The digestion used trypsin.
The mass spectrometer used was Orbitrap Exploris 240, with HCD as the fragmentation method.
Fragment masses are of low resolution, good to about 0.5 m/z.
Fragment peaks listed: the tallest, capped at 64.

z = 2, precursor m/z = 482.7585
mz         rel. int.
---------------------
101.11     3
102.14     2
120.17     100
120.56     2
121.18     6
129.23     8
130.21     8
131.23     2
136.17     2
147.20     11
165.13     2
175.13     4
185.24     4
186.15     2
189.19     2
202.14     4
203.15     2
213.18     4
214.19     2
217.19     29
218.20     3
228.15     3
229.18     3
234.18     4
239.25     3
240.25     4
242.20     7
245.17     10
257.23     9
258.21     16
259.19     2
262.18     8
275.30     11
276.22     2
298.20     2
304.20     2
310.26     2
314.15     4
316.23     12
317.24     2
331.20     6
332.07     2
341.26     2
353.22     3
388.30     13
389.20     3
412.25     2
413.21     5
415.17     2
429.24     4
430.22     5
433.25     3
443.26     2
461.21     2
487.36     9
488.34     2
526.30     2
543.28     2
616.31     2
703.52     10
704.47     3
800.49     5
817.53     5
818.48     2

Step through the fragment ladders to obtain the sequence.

The precursor sits at m/z 482.7585 with charge 2+, so the neutral mass is 963.502 Da.

y series, C-terminal end first, starting from the mass of water plus a proton (19.018):
y1 147.20: +128.18 = K/Q
y2 275.30: +128.10 = K/Q
y3 388.30: +113.00 = L/I
y4 487.36: +99.06 = V
y6 703.52: +216.16 = a gap that may be C + L/I, or D + T, or E + S (this step gives no order)
y7 817.53: +114.01 = N
MH+ minus the last y ion: 146.98 = F

Together the steps give FN<216.16>VL(K/Q)(K/Q), with each open stretch written as its mass. Any L could be I.

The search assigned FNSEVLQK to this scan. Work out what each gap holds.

SE weighs 216.075, for the gap of 216.16.
Total: 963.503 Da calculated, 963.502 Da from the precursor.

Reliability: high, 99%
Assigned peaks:
258.21 → y(2)-NH3
388.30 → y(3)
275.30 → y(2)
147.20 → y(1)
245.17 → b(2)-NH3
703.52 → y(6)
257.23 → y(2)-H2O
487.36 → y(4)
262.18 → b(2)
129.23 → y(1)-H2O
331.20 → b(3)-H2O
817.53 → y(7)
234.18 → a(2)
389.20 → y(3) isotope
704.47 → y(6) isotope
461.21 → b(4)-NH3
488.34 → y(4) isotope